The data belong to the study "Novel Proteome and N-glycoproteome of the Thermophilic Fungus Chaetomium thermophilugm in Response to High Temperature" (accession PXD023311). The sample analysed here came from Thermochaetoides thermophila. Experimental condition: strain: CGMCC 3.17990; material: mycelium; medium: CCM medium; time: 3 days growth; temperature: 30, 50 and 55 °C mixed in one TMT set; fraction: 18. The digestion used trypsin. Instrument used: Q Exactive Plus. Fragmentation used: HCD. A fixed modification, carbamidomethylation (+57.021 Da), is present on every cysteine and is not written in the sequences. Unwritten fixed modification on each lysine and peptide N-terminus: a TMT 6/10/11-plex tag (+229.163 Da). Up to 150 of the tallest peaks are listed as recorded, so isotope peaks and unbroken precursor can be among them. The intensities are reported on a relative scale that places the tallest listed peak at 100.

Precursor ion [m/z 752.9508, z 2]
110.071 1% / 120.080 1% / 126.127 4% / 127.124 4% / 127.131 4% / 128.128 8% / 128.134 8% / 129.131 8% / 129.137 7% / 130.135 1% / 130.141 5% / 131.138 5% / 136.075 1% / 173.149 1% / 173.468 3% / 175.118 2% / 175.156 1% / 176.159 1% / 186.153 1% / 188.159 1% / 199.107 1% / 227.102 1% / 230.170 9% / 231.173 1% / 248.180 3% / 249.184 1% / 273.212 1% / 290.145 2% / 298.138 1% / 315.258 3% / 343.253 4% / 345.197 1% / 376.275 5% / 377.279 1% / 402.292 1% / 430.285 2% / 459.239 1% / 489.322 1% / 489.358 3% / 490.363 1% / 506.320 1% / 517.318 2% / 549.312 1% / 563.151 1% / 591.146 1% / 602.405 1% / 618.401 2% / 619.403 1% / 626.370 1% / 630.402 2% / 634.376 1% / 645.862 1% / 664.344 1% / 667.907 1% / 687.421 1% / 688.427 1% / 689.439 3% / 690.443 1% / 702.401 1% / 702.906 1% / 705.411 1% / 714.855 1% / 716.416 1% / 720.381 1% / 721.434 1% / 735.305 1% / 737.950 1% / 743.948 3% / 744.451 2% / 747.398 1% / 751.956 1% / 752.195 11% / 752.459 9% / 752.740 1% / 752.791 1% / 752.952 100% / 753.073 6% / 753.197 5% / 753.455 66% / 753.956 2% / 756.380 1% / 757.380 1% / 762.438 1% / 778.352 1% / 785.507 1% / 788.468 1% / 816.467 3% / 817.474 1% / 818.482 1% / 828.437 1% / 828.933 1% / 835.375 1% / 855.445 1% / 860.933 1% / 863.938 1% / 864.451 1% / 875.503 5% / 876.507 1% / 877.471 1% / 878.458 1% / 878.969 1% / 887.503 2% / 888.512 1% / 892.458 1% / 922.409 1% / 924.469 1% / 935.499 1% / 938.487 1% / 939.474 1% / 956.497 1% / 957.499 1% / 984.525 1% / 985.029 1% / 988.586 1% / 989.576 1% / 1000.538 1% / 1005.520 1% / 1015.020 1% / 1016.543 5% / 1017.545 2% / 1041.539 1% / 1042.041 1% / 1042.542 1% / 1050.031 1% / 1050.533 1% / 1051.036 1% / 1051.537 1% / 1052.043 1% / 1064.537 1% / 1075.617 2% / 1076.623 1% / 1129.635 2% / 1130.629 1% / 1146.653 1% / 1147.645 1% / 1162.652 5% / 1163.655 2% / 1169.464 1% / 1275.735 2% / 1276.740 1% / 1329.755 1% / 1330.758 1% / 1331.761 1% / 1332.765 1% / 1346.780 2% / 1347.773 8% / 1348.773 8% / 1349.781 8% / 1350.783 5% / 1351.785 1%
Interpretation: LSSLGEAELK
Match confidence: secure, 99%
Elemental formula: C61[13C]8H119N13[15N]2O21
Precursor error: -2.9 ppm
Explained intensity: 71%
Bond coverage: 9 of 9
Taxon: Chaetomium thermophilum
Fragment annotation: 126.127 [reporter] | 127.124 [reporter] | 127.131 [reporter] | 128.128 [reporter] | 128.134 [reporter] | 129.131 [reporter] | 129.137 [reporter] | 130.135 [reporter] | 130.141 [reporter] | 131.138 [reporter] | 230.170 [cleaved tag] | 231.173 [cleaved tag iso1] | 315.258 [a1] | 343.253 [b1] | 376.275 [y1] | 377.279 [y1 iso1] | 402.292 [a2] | 430.285 [b2] | 489.322 [a3] | 489.358 [y2] | 490.363 [y2 iso1] | 517.318 [b3] | 602.405 [a4] | 618.401 [y3] | 619.403 [y3 iso1] | 630.402 [b4] | 687.421 [b5] | 688.427 [b5 iso1] | 689.439 [y4] | 690.443 [y4 iso1] | 743.948 [precursor-H2O++] | 744.451 [precursor-H2O++ iso1] | 752.952 [precursor++] | 753.455 [precursor++ iso1] | 753.956 [precursor++ iso2] | 788.468 [a6] | 816.467 [b6] | 817.474 [b6 iso1] | 818.482 [b6 iso2] | 875.503 [y6] | 876.507 [y6 iso1] | 887.503 [b7] | 888.512 [b7 iso1] | 988.586 [y7] | 1016.543 [b8] | 1017.545 [b8 iso1] | 1075.617 [y8] | 1076.623 [y8 iso1] | 1129.635 [b9] | 1130.629 [b9 iso1] | 1162.652 [y9] | 1163.655 [y9 iso1]